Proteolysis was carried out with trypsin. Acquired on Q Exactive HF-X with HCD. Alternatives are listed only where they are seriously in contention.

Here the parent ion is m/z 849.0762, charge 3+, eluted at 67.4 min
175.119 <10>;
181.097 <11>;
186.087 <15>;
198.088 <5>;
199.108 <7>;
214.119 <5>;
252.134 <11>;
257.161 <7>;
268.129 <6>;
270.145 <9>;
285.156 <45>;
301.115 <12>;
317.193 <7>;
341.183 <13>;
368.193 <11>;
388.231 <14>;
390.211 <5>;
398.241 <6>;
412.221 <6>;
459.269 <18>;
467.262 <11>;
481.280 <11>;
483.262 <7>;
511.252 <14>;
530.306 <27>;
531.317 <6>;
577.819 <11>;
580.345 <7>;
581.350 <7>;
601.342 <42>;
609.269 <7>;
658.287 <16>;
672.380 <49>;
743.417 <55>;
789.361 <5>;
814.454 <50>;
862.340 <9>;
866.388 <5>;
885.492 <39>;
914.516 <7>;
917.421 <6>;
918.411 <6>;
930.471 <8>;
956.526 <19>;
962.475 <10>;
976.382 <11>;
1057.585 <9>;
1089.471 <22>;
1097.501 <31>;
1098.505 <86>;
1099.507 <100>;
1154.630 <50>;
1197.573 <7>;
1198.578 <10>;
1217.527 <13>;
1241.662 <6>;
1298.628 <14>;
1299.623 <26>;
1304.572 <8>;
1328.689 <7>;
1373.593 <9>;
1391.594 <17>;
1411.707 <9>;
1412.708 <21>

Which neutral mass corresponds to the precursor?
Mass (neutral) 2544.207 Da, computed as (m/z − 1.00728) × 3.

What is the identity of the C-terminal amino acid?
Arginine (R)

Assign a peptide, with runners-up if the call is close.
AGGDPIM[+15.9949]GM[+15.9949]GGIQSSPTAAAAAAAAAAAR [very strong, 99%]

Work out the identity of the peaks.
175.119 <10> [y1];
181.097 <11> [int(PT-18)];
186.087 <15> [b3];
198.088 <5> [n/a];
199.108 <7> [int(PT)];
214.119 <5> [int(AAA)];
252.134 <11> [int(PTA-18)];
257.161 <7> [n/a];
268.129 <6> [n/a];
270.145 <9> [int(PTA)];
285.156 <45> [n/a];
301.115 <12> [b4];
317.193 <7> [y3];
341.183 <13> [int(PTAA)];
368.193 <11> [n/a];
388.231 <14> [y4];
390.211 <5> [n/a];
398.241 <6> [n/a];
412.221 <6> [int(PTAAA)];
459.269 <18> [y5];
467.262 <11> [n/a];
481.280 <11> [n/a];
483.262 <7> [n/a];
511.252 <14> [b6];
530.306 <27> [y6];
531.317 <6> [n/a];
577.819 <11> [y14(2+)];
580.345 <7> [n/a];
581.350 <7> [n/a];
601.342 <42> [y7];
609.269 <7> [n/a];
658.287 <16> [b7];
672.380 <49> [y8];
743.417 <55> [y9];
789.361 <5> [n/a];
814.454 <50> [y10];
862.340 <9> [b9];
866.388 <5> [n/a];
885.492 <39> [y11];
914.516 <7> [n/a];
917.421 <6> [n/a];
918.411 <6> [n/a];
930.471 <8> [n/a];
956.526 <19> [y12];
962.475 <10> [n/a];
976.382 <11> [b11];
1057.585 <9> [y13];
1089.471 <22> [b12];
1097.501 <31> [n/a];
1098.505 <86> [n/a];
1099.507 <100> [n/a];
1154.630 <50> [y14];
1197.573 <7> [n/a];
1198.578 <10> [n/a];
1217.527 <13> [b13];
1241.662 <6> [y15];
1298.628 <14> [n/a];
1299.623 <26> [n/a];
1304.572 <8> [b14];
1328.689 <7> [y16];
1373.593 <9> [b15-18];
1391.594 <17> [b15];
1411.707 <9> [n/a];
1412.708 <21> [n/a]
Probably co-isolated: NAVITVPAYFNDSQR, charge 2, m/z 847.93; its peaks: b3 285.16, y3 390.21, b4 398.24, y9 1097.50